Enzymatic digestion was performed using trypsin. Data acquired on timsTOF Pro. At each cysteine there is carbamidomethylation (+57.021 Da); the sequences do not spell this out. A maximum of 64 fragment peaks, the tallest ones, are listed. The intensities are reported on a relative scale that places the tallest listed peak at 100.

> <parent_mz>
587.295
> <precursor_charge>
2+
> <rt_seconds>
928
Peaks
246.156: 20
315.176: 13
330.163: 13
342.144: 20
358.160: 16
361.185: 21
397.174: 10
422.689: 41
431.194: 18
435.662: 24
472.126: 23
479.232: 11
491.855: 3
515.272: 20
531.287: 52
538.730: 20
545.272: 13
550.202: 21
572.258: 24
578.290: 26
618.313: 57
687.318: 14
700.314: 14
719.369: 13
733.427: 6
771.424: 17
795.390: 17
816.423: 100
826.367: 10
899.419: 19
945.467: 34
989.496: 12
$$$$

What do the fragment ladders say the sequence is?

The precursor has m/z 587.295 and charge 2+, which gives a neutral mass of 1172.575 Da.

y ladder from the C-terminus, baseline water + proton = 19.018:
y2 246.156: +227.138 = perhaps A + R, or L/I + N, or Q + V (order unknown)
y3 361.185: +115.029 = D
y5 531.287: +170.102 = perhaps A + V, or G + L/I (order unknown)
y6 618.313: +87.026 = S
y7 719.369: +101.056 = T
y8 816.423: +97.054 = P
y9 945.467: +129.044 = E
What remains between the final y ion and the whole peptide (MH+)? 228.12 = perhaps D + L/I, or E + V (order unknown)

b series, reading in from the N-terminus, initial value a proton (1.007):
b ion 358.160: +357.153 = a gap (residues unknown)
b ion 700.314: +342.154 = a gap (residues unknown)

b 700.314 plus y 531.287 differs from the neutral mass plus two protons by 57.01 = G
b 700.314 plus y 361.185 differs from the neutral mass plus two protons by 113.09 = L/I

So far the sequence reads <228.12>EPTSGLD<227.138>, with masses in place of the unread parts. Any L could be I.

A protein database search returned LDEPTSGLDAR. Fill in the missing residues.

LD accounts for the 228.12 gap (calc. 228.111).
AR accounts for the 227.138 gap (calc. 227.138).
Total: 1172.567 Da calculated, 1172.575 Da from the precursor.

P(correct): 0.99
Fragment assignments:
y8	816.423
y6	618.313
y5	531.287
y9	945.467
precursor-H2O++	578.290
y3	361.185
y2	246.156
b8-H2O	795.390
b3	358.160
b7	700.314
a3	330.163
y7	719.369